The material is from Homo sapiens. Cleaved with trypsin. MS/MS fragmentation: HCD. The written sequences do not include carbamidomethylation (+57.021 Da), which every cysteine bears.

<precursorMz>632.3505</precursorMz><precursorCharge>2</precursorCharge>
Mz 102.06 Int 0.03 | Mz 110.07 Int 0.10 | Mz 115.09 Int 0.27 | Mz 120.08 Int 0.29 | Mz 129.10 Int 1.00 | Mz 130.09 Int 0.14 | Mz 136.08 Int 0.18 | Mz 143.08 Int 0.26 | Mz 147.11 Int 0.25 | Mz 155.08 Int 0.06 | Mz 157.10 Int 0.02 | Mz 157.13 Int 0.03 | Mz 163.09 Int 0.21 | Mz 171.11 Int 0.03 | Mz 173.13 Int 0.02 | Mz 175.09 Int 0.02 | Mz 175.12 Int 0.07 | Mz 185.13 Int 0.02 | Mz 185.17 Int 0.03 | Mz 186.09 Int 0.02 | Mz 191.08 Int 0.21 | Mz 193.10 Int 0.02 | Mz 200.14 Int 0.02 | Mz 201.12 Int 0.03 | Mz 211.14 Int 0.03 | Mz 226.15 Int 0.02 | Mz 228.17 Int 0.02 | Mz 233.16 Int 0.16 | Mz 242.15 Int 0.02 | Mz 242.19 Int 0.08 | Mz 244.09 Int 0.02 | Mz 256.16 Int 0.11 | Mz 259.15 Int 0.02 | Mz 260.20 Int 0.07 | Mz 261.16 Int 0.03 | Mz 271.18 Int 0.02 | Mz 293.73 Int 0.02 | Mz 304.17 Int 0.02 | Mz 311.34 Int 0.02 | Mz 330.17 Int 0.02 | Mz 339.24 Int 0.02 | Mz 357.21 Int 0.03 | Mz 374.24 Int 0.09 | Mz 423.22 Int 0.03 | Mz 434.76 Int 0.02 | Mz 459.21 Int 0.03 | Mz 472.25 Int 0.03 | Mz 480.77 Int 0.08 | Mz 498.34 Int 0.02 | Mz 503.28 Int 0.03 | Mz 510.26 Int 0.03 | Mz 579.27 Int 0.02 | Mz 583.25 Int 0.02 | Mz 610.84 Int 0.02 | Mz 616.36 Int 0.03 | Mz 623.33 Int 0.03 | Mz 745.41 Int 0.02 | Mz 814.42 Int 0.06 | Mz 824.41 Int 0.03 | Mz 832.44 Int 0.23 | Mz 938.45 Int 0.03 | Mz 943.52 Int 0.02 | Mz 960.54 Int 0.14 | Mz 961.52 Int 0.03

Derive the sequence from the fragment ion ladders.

With m/z 632.3505 and charge 2+, the precursor has a neutral mass of 1262.686 Da.

y series, reading in from the C-terminus, initial value water plus a proton (19.018):
y1 147.11: +128.09 = K
y2 260.20: +113.09 = L/I
y3 374.24: +114.04 = N
y4 503.28: +129.04 = E
y5 616.36: +113.08 = L/I
y6 745.41: +129.05 = E
y7 832.44: +87.03 = S
y8 960.54: +128.10 = K
What is left from the last y ion to MH+: 303.15 = a gap that could be F + R, or M(+15.99) + R

b ions: N-terminus first, starting mass one proton (1.007):
b1 191.08: +190.07 = F with the terminal +43.01
b2 304.17: +113.09 = L/I

So the match is [+43.0058]-FLKSELENIK, and its mass works out to 1262.687 Da. The steps do not tell L from I, so the letters chosen there are not shown by the ladders.

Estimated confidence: 0.99
Labelled peaks: 102.06 imm(E) | 120.08 imm(F) | 129.10 y1-18 | 130.09 y1-17 | 147.11 y1 | 163.09 a1 | 191.08 b1 | 242.19 y2-18 | 260.20 y2 | 304.17 b2 | 330.17 internal SEL | 357.21 y3-17 | 374.24 y3 | 459.21 internal SELE | 472.25 y8-17(2+) | 480.77 y8(2+) | 503.28 y4 | 616.36 y5 | 745.41 y6 | 814.42 y7-18 | 832.44 y7 | 943.52 y8-17 | 960.54 y8